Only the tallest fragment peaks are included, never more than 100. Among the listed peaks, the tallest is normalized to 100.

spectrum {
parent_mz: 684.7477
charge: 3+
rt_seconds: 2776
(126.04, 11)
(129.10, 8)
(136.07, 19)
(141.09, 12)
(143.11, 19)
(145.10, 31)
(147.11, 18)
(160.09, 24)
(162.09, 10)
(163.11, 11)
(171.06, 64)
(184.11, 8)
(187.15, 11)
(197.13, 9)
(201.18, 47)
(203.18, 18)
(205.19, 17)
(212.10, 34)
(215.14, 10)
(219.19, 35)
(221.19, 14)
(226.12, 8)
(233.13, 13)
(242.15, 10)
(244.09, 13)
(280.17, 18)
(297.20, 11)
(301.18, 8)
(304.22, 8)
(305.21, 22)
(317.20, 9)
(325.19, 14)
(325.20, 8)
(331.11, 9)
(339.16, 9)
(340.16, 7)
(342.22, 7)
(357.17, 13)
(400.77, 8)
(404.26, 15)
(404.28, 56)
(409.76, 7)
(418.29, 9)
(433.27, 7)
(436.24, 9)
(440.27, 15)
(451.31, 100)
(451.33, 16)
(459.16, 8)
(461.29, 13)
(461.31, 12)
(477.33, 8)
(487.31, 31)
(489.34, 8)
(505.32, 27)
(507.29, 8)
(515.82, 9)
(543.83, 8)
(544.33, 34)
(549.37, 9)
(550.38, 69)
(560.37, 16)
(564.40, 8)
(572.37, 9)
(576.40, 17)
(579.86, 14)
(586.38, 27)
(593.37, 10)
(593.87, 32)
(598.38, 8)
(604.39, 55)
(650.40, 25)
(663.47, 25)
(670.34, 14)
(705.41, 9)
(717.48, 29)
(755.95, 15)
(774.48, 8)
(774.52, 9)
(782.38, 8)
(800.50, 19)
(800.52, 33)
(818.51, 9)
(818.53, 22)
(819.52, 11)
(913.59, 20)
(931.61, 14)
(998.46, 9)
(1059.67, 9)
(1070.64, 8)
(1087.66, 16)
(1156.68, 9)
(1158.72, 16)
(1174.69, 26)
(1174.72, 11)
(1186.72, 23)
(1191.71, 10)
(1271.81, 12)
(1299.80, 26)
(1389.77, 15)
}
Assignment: (+304.21)-LTWILQNLSEVK(+304.21)
Match confidence: 0.98
Mods: an iTRAQ 8-plex tag on the N-terminus and an iTRAQ 8-plex tag on K12
Molecular formula: C81[13C]14H158N22[15N]2O25
Theoretical neutral mass: 2051.2240 Da
Explained intensity: 17%
Cleavages seen: 8 of 11
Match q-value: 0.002
Protein: Glycerol kinase 5 (Gk5, Q8BX05)
Taxon: Mus musculus
Order not fixed by the main ion series: T2-W3, L8-E10
Ions assigned:
mz,ion
451.31,y1
550.38,y2
305.21,intact tag
913.59,b5-18
800.50,b4-18
440.27,y5(2+)
931.61,b5
1156.68,b7-17
418.29,b1
818.51,b4
1059.67,b6
705.41,b3

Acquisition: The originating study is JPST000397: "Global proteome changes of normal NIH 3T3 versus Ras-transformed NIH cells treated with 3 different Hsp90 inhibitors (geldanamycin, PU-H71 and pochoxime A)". Biological source: Mus musculus. Experimental condition: material: cultured fibroblast cells; time: 24 h treatment; medium: DMEM with 10% fetal bovine serum; mixed in run: normal NIH-3T3 and Ras-transformed NIH-3T3 cells treated with vehicle (DMSO), geldanamycin, PU-H71 or pochoxime A. Enzymatic digestion was performed using trypsin. Tandem mass spectra were obtained on TripleTOF 5600.